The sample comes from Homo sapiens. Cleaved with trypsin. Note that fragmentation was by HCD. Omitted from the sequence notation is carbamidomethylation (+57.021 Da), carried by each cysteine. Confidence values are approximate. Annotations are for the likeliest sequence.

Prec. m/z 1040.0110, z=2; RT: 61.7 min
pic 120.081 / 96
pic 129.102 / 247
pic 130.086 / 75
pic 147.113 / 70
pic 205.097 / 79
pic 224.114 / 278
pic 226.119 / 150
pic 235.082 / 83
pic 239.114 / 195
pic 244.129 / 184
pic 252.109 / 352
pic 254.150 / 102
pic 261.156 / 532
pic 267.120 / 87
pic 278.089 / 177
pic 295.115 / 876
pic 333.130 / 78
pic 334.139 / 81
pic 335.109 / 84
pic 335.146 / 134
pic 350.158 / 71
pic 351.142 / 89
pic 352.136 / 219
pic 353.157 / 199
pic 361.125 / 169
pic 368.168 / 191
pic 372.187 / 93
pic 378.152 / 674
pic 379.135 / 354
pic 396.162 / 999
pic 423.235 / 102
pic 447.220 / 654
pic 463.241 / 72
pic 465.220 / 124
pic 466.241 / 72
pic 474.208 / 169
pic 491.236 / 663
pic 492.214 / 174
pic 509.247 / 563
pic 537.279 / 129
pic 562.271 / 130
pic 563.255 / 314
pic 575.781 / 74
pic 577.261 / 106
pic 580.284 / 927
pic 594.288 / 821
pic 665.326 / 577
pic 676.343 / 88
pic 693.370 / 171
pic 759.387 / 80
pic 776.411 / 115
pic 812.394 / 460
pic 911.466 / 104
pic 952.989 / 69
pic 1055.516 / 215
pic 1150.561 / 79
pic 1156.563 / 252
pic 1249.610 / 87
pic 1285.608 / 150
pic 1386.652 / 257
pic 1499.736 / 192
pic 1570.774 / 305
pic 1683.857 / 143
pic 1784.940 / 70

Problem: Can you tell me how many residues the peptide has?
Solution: 19 amino acid residues.

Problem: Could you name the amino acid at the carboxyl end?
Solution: Residue: lysine (K).

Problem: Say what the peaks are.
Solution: [(396.162, "b(3)"), (580.284, "b(5)"), (295.115, "b(2)"), (594.288, "y(5)"), (378.152, "b(3)-H2O"), (491.236, "b(4)-H2O"), (447.220, "y(4)"), (665.326, "y(6)"), (509.247, "b(4)"), (261.156, "y(2)"), (812.394, "y(7)"), (379.135, "b(3)-NH3"), (563.255, "b(5)-NH3"), (1570.774, "y(15)"), (1386.652, "y(13)"), (1156.563, "y(11)"), (129.102, "y(1)-H2O"), (1055.516, "y(10)"), (239.114, "HT internal"), (1499.736, "y(14)"), (368.168, "a(3)"), (244.129, "y(2)-NH3"), (278.089, "b(2)-NH3"), (693.370, "b(6)"), (1285.608, "y(12)"), (1683.857, "y(16)"), (562.271, "b(5)-H2O"), (776.411, "b(7)-H2O"), (577.261, "y(5)-NH3"), (911.466, "y(8)"), (423.235, "HTLA internal"), (120.081, "imm(F)"), (372.187, "y(3)-H2O"), (676.343, "b(6)-NH3"), (1249.610, "b(12)-H2O"), (267.120, "a(2)"), (334.139, "FGE internal"), (205.097, "FG internal"), (130.086, "y(1)-NH3"), (575.781, "b(11)-H2O²⁺"), (147.113, "y(1)")]

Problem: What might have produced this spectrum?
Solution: (+43.01)-NHTLALTETGSVFAFGENK (confidence 0.99)

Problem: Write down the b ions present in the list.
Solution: b2, b3, b4, b5 and b6.

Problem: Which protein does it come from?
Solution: Protein RCC2 (RCC2, Q9P258), residues 212 to 230.

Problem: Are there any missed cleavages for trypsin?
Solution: No missed cleavages.